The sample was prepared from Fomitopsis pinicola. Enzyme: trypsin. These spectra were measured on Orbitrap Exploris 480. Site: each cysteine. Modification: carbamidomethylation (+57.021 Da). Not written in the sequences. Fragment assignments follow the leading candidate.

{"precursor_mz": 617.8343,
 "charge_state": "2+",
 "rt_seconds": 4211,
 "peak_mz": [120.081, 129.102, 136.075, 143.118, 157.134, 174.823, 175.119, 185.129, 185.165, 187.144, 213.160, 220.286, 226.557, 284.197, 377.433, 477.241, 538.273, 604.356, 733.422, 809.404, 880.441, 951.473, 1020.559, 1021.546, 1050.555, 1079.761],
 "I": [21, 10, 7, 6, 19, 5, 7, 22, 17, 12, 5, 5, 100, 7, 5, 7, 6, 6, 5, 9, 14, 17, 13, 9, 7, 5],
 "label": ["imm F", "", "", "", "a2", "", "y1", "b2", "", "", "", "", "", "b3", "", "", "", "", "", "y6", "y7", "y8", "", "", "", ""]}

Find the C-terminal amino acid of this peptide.
Arginine, written R.

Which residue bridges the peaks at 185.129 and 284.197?
The residue mass of valine (V) is 99.068, which matches the gap of 99.068.

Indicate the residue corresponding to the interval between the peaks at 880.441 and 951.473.
Spacing 71.032 -> alanine (A), residue mass 71.037.

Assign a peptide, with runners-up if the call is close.
AIVAAEFIMNR
P(correct): 99%
Runners-up: nothing close

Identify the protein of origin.
NEDD8-activating enzyme E1 catalytic subunit (DAEQUDRAFT_725745, A0A165QZL9, Daedalea quercina), residues 106 to 116 (shared; other genes: 1).

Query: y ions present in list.
y1, y6, y7 and y8.